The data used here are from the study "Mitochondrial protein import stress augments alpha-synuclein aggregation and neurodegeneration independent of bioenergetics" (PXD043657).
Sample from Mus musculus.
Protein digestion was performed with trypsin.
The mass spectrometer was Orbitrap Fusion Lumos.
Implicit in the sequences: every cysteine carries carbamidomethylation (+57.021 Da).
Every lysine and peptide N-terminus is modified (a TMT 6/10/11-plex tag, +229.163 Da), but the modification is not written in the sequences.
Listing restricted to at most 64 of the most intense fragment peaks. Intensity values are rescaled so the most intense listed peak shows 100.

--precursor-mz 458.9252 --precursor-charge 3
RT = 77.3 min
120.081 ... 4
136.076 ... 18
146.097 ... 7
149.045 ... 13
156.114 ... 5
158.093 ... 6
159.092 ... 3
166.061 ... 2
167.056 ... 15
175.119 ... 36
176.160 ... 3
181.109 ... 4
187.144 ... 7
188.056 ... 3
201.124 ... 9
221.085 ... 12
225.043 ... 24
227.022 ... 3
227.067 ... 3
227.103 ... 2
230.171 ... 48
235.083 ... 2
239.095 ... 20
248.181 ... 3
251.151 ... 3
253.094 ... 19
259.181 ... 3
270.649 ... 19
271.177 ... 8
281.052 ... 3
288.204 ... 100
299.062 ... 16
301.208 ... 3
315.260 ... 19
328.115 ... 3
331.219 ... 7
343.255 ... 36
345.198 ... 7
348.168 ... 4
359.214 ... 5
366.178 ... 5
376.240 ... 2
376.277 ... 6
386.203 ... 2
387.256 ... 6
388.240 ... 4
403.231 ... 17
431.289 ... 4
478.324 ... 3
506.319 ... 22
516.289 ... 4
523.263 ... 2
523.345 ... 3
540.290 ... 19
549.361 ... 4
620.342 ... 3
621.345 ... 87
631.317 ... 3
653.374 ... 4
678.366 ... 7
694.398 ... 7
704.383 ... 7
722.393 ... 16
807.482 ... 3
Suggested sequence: IYDTIHDIR
P(correct): 99%
Elemental formula: C59[13C]4H100N15[15N]O18
Monoisotopic mass: 1373.7506 Da
Precursor error: +2.3 ppm
Intensity explained: 67%
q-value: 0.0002
Source protein: Catenin alpha-3 (Ctnna3, Q65CL1)
Location: 613-621
Neutral mass: 1373.754 Da
Assignments: Y immonium (136.076) | y1-NH3+ (158.093) | y1+ (175.119) | intact tag (230.171) | internal IH (251.151) | internal HD (253.094) | y4++ (270.649) | y2-NH3+ (271.177) | y2+ (288.204) | a1+ (315.260) | b1+ (343.255) | internal IHD (366.178) | y3-NH3+ (386.203) | y3+ (403.231) | a2+ (478.324) | b2+ (506.319) | y4-NH3+ (523.263) | y4+ (540.290) | b3+ (621.345) | y5+ (653.374) | a4+ (694.398) | b4-H2O+ (704.383) | b4+ (722.393)